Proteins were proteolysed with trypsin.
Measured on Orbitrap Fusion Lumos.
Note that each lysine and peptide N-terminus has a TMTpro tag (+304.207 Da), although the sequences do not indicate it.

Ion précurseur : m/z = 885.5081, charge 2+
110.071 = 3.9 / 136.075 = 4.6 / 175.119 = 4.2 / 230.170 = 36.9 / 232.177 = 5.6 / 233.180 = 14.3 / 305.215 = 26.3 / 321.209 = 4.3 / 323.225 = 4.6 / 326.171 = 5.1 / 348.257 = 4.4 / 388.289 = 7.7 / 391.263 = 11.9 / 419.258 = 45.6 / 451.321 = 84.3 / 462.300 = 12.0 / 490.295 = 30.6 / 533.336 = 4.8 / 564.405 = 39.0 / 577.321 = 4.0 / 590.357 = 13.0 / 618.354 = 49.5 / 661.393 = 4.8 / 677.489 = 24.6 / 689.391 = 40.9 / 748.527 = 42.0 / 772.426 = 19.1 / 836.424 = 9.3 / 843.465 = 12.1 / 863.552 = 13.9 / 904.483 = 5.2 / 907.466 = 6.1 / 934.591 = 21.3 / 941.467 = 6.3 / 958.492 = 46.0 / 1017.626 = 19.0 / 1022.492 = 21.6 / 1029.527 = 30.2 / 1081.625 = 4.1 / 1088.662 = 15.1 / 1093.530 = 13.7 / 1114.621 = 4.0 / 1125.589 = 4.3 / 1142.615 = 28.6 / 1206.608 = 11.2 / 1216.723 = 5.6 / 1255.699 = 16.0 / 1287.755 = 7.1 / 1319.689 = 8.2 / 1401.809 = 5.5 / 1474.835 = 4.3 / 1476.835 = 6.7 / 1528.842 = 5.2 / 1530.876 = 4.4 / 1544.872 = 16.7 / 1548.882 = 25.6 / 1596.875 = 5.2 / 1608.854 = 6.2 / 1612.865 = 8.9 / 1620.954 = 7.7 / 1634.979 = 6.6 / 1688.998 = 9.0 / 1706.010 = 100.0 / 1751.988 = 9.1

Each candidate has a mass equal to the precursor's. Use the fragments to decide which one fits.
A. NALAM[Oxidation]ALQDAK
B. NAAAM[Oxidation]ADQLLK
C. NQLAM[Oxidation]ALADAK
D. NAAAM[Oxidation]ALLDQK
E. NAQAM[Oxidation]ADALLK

Final answer: E, NAQAM[Oxidation]ADALLK. A count of matched b and y ions gives 4 for A, 8 for B, 3 for C, 4 for D and 17 for E.

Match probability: 99%
Assigned peaks: 451.321 = y1, 564.405 = y2, 677.489 = y3, 748.527 = y4, 863.552 = y5, 934.591 = y6, 1081.625 = y7, 419.258 = b1, 490.295 = b2, 618.354 = b3, 689.391 = b4, 836.424 = b5, 907.466 = b6, 1022.492 = b7, 1093.530 = b8, 1206.608 = b9, 1319.689 = b10, 1017.626 = y7-CH4SO, 1088.662 = y8-CH4SO, 1216.723 = y9-CH4SO, 1287.755 = y10-CH4SO, 772.426 = b5-CH4SO, 843.465 = b6-CH4SO, 958.492 = b7-CH4SO, 1029.527 = b8-CH4SO, 1142.615 = b9-CH4SO, 1255.699 = b10-CH4SO, 391.263 = a1, 462.300 = a2, 590.357 = a3, 661.393 = a4, 305.215 = whole tag